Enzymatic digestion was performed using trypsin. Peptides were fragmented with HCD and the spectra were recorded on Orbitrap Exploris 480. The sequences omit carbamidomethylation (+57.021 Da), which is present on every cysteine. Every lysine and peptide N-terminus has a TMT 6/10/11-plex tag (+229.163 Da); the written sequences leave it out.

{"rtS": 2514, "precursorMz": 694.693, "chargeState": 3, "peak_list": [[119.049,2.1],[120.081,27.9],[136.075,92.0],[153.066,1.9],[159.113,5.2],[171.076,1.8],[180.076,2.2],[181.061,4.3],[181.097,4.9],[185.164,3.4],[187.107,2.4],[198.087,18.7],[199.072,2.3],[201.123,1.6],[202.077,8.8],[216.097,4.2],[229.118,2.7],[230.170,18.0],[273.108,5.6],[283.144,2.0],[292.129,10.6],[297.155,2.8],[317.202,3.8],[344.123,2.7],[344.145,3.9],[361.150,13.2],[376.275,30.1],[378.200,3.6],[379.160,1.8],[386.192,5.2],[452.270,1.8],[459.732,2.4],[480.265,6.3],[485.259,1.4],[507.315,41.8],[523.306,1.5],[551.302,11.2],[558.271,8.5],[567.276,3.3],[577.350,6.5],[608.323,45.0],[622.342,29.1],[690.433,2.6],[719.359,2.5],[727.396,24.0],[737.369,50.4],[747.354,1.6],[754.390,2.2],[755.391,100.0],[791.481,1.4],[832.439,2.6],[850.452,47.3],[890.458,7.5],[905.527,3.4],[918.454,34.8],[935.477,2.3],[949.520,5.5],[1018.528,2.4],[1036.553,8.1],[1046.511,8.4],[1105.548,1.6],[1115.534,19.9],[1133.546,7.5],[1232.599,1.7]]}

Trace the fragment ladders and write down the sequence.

The precursor sits at m/z 694.693 with charge 3+, so the neutral mass is 2081.057 Da.

y ladder, read from the C-terminal end, beginning with water plus a proton (19.018):
y1 376.275: +357.257 = K(+229.16)
y2 507.315: +131.040 = M
y3 622.342: +115.027 = D
y4 737.369: +115.027 = D
y5 850.452: +113.083 = L/I
y6 949.520: +99.068 = V
y7 1036.553: +87.033 = S
Remainder from the last y ion to MH+: 1045.51 = an unresolved gap

b-ion ladder, read starting at the N-terminus, from a single proton (1.007):
b1 317.202: +316.195 = S with the terminal +229.16
b2 480.265: +163.063 = Y
b3 551.302: +71.037 = A
b4 608.323: +57.021 = G
b5 755.391: +147.068 = F
b6 918.454: +163.063 = Y
b7 1046.511: +128.057 = Q
b8 1133.546: +87.035 = S

The spectrum is assigned to SYAGFYQSVIDDMK, calculated mass 2081.055 Da. Caveat: nothing in these steps tells L from I.

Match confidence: 99%
Matched peaks: 376.275 y1 | 507.315 y2 | 622.342 y3 | 737.369 y4 | 850.452 y5 | 949.520 y6 | 1036.553 y7 | 317.202 b1 | 480.265 b2 | 551.302 b3 | 608.323 b4 | 755.391 b5 | 918.454 b6 | 1046.511 b7 | 1133.546 b8 | 719.359 y4-H2O | 832.439 y5-H2O | 1115.534 b8-H2O | 452.270 a2 | 523.306 a3 | 727.396 a5 | 890.458 a6 | 1105.548 a8 | 159.113 internal SV-CO | 187.107 internal SV | 198.087 internal QS-H2O | 201.123 internal ID-CO | 216.097 internal QS | 229.118 internal ID | 292.129 internal YQ | 344.145 internal IDD | 361.150 internal YQS-H2O | 379.160 internal YQS | 120.081 F immonium | 136.075 Y immonium | 230.170 tag ion